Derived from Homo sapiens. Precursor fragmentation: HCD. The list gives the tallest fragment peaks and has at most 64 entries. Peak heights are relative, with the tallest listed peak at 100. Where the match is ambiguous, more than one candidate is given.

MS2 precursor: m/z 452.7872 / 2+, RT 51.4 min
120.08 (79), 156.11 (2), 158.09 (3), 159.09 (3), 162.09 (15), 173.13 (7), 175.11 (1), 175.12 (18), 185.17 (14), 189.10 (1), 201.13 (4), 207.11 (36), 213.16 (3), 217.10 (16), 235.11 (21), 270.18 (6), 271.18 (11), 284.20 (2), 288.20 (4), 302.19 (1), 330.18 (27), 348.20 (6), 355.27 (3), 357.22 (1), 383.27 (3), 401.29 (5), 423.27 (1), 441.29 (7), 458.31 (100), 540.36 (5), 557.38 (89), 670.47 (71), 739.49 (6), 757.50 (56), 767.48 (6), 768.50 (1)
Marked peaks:
imm. F	120.08
y1-NH3	158.09
internal-SL-CO	173.13
y1	175.12
internal-LV-CO	185.17
internal-SL	201.13
a2	207.11
internal-LV	213.16
b2-H2O	217.10
b2	235.11
internal-LVG	270.18
y2-NH3	271.18
internal-GLL	284.20
y2	288.20
b3-H2O	330.18
b3	348.20
internal-SLVG	357.22
internal-LVGL	383.27
y3	401.29
y4-NH3	441.29
y4	458.31
y5-NH3	540.36
y5	557.38
y6	670.47
y7-H2O	739.49
y7	757.50
Candidates, best first: {"FSLVGLLR": "near certain"}
Modified residues: none
Molecular formula: C43H73N11O10
Theoretical neutral mass: 903.5542 Da
Precursor error: +6.2 ppm
Protein's organism: Homo sapiens